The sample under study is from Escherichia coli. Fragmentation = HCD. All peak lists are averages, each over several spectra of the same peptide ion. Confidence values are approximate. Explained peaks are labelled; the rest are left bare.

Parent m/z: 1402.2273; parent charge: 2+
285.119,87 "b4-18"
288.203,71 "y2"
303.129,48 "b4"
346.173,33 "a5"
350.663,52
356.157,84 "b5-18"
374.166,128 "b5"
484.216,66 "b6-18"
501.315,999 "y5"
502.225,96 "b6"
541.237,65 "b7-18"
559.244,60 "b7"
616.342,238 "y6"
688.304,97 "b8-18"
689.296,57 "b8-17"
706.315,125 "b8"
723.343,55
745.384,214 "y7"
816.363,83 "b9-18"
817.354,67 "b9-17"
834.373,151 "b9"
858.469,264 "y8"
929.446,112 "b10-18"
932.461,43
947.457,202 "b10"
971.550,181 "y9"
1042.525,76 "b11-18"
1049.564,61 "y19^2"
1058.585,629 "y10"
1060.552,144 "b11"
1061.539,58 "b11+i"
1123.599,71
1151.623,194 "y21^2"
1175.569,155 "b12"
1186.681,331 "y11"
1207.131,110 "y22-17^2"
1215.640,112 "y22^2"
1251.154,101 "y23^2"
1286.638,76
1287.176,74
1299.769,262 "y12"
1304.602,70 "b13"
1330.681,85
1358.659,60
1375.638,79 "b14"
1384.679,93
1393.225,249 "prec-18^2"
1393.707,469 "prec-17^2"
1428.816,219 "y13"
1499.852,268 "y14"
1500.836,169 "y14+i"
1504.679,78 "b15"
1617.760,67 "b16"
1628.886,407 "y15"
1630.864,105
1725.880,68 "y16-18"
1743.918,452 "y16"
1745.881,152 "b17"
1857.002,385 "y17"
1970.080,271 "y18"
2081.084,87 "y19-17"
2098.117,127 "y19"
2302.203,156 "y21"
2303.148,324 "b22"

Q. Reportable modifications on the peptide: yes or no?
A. No, none.

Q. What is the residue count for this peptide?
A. Number of residues: 27.

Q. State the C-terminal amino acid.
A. That is arginine (R).

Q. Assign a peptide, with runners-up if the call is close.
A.
#1 SGSAAQGFQLLDEAELKSLLEDGGVIR (99%)

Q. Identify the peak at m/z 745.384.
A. It is y7 at m/z 745.384: the last 7 residues (EDGGVIR), charge 1+.

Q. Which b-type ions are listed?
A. b4, b5, b6, b7, b8, b9, b10, b11, b12, b13, b14, b15, b16, b17 and b22.